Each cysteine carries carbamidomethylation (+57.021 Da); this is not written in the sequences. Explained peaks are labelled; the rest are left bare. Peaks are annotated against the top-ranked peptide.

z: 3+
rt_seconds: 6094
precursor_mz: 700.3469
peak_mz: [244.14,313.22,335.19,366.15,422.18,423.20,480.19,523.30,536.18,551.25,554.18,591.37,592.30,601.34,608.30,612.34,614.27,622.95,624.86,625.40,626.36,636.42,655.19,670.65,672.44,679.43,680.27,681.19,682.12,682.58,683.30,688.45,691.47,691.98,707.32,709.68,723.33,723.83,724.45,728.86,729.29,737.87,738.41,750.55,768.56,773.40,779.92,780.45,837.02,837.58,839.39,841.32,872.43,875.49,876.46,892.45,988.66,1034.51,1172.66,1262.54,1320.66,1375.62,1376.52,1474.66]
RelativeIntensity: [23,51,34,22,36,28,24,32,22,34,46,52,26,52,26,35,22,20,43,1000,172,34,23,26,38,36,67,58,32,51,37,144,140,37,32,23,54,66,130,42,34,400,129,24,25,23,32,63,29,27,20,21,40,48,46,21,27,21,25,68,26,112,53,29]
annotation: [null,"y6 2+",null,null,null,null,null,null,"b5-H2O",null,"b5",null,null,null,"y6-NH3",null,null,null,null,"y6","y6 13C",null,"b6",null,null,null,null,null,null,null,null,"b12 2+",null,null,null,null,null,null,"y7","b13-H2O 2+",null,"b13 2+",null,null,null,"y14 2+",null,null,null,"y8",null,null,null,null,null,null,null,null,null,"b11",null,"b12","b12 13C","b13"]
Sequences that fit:
  ASYTMTLDSYELVPPNVAK | 90%
Modifications: none
Calculated monoisotopic mass: 2098.0293 Da
Matched intensity: 56%
Bond coverage: 5 of 18
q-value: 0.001
Protein's organism: Prymnesium parvum
Residues whose order the peaks leave open: A1-M5, L7-E11, P14-K19

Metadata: Source species: Prymnesium parvum. Recorded for this sample: strain: 12B1; material: lyophilized cell pellet; extract: tryptic peptides (urea/SDS lysate). Proteolysis: trypsin. Instrument: Orbitrap Fusion, CID. Expect fragment mass errors of up to 0.5 m/z.